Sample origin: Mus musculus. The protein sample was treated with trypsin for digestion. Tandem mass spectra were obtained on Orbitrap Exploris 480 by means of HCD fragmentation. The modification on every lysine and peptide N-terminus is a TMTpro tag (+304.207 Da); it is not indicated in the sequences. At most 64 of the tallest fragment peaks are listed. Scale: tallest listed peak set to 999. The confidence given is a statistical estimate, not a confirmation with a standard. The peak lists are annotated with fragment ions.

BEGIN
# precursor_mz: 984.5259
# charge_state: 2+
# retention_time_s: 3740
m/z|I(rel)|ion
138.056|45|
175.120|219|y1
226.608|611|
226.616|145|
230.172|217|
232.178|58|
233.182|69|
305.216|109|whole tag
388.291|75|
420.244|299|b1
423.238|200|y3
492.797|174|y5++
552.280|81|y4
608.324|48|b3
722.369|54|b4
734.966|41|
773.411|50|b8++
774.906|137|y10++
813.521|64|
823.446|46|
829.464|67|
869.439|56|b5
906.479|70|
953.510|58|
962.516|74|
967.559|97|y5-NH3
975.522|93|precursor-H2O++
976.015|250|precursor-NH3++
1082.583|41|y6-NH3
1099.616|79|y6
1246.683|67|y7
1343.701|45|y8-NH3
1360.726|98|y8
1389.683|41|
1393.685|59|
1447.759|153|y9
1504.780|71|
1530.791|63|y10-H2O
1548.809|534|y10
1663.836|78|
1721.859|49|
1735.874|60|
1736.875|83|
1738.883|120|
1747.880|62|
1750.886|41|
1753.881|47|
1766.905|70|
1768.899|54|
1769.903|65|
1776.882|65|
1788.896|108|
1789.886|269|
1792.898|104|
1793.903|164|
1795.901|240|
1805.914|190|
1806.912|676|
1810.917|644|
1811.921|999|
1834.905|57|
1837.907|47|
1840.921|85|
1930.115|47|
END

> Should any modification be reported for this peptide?
No, there is none to report.

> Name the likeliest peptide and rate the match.
DTSNFDKEFTR
Match confidence: firm, 99%

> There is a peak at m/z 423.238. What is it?
The ion y3 accounts for m/z 423.238: the last 3 residues (FTR), charge 1+.

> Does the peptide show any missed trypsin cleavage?
After K7; 1 in total.

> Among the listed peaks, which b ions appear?
b1, b3, b4, b5 and b8.

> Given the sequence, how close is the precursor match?
Calculated m/z 984.5196 implies an error of +6.4 ppm.